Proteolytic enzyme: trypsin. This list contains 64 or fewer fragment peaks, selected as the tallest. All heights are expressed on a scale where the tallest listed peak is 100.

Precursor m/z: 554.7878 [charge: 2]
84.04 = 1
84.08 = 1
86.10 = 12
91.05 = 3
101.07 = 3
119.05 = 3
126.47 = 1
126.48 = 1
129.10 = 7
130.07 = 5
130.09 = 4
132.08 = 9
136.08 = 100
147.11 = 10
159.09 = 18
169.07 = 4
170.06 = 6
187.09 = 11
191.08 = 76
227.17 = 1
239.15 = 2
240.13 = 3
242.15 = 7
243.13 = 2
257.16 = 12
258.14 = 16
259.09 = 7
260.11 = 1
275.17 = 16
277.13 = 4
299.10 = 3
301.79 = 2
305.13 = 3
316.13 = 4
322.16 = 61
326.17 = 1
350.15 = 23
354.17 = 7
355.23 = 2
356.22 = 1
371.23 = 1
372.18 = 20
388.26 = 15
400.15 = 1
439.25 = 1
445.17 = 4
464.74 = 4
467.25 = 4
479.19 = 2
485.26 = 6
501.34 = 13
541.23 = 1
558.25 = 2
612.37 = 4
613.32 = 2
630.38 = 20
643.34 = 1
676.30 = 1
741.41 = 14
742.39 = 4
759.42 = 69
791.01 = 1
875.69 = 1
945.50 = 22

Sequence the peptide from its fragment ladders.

Charge 2+ and m/z 554.7878 put the neutral mass of the precursor at 1107.561 Da.

y ladder as read from the C-terminus, with water plus a proton (19.018) as the base:
y1 147.11: +128.09 = K
y2 275.17: +128.06 = Q
y3 388.26: +113.09 = L/I
y4 501.34: +113.08 = L/I
y5 630.38: +129.04 = E
y6 759.42: +129.04 = E
y7 945.50: +186.08 = W
The whole peptide (MH+) lies 163.07 above the last y ion, matching Y

b ions read from the N-terminal end; the starting point is a proton (1.007):
b2 350.15: +349.14 = possibly W + Y (order not shown)
b3 479.19: +129.04 = E

YWEELLQK, calculated mass 1107.560 Da, is the peptide that was matched. Note that the steps do not separate L from I.

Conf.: 0.99
Peak annotations: [(147.11, "y1"), (275.17, "y2"), (388.26, "y3"), (501.34, "y4"), (630.38, "y5"), (759.42, "y6"), (945.50, "y7"), (350.15, "b2"), (479.19, "b3"), (129.10, "y1-H2O"), (130.09, "y1-NH3"), (257.16, "y2-H2O"), (258.14, "y2-NH3"), (371.23, "y3-NH3"), (612.37, "y5-H2O"), (741.41, "y6-H2O"), (464.74, "y7-NH3++"), (322.16, "a2"), (227.17, "int. LL"), (242.15, "int. LQ"), (243.13, "int. EL"), (259.09, "int. EE"), (316.13, "int. WE"), (354.17, "int. EEL-H2O"), (355.23, "int. LLQ"), (356.22, "int. ELL"), (372.18, "int. EEL"), (445.17, "int. WEE"), (485.26, "int. EELL"), (558.25, "int. WEEL"), (84.04, "imm. E-H2O"), (84.08, "imm. K-NH3"), (86.10, "imm. L/I"), (101.07, "imm. Q"), (136.08, "imm. Y"), (159.09, "imm. W")]